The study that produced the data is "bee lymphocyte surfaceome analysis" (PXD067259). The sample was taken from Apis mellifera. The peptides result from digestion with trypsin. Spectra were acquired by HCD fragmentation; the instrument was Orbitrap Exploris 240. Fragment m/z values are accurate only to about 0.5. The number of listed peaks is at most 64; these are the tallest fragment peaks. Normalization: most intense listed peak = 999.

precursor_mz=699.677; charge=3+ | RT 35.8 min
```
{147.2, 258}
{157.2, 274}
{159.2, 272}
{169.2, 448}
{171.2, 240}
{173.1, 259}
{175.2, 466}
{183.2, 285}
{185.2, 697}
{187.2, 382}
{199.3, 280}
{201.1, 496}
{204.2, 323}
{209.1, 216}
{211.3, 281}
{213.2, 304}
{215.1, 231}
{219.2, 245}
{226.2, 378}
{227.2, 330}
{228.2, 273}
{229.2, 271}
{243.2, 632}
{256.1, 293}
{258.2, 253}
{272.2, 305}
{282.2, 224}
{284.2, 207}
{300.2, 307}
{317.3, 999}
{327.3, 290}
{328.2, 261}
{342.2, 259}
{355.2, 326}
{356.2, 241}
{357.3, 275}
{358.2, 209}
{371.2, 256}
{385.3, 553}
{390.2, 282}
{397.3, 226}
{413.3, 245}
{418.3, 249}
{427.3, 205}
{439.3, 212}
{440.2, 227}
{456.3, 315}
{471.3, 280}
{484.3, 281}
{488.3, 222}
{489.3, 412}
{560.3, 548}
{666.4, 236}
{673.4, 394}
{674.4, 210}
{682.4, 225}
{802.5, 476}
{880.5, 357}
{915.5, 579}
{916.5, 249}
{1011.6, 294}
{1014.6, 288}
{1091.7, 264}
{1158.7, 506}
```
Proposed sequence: STSLSEQAMAPAGETAFTIGK
Estimated confidence: 0.90
Next best: -
Mods: none; Molecular formula: C89H145N23O33S; Matched intensity: 15%; Backbone bonds with an ion: 5 of 20; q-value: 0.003; Protein: Growth hormone-inducible transmembrane protein (409189, A0A7M7H4Y9); Protein positions: 53-73; Order not shown by the fragments: S1-A10, P11-F17
Assignments:
147.2: y1
159.2: y3^2
171.2: b2-H2O
204.2: y2
258.2: b3-H2O
317.3: y3
371.2: b4-H2O
418.3: y4
1091.7: y11